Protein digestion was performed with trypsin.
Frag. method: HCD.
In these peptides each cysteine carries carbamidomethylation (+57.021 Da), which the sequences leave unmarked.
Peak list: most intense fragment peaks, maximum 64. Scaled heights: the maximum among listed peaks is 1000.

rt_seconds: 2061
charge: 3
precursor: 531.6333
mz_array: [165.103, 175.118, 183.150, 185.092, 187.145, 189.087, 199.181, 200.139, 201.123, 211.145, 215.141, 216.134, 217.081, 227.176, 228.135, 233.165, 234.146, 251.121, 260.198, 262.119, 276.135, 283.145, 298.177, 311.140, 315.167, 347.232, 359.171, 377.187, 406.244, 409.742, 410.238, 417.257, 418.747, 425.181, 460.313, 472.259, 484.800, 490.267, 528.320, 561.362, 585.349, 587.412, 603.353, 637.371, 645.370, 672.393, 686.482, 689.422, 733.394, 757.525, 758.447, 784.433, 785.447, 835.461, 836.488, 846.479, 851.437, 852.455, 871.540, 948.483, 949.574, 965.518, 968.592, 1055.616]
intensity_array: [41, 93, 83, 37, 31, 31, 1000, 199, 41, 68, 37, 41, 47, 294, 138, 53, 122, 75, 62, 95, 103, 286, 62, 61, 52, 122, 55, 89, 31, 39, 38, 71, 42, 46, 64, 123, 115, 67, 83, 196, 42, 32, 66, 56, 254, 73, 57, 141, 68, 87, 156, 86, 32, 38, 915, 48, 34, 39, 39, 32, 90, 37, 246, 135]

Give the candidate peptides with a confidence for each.
YFNISPLIIDNKR
Estimated confidence: 99%
Could also be: none

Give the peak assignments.
175.118 (y1); 283.145 (a2); 298.177 (int ISP); 311.140 (b2); 315.167 (int NIS); 417.257 (y3); 425.181 (b3); 484.800 (y8^2+); 528.320 (y9^2+); 645.370 (y5); 758.447 (y6); 871.540 (y7); 968.592 (y8); 1055.616 (y9)
Looks chimeric with: LIFQTIISK, 2+, precursor 531.83. Ions: 227.176 (b2); 234.146 (y2); 347.232 (y3); 460.313 (y4); 561.362 (y5); 603.353 (b5); 689.422 (y6); 836.488 (y7); 949.574 (y8)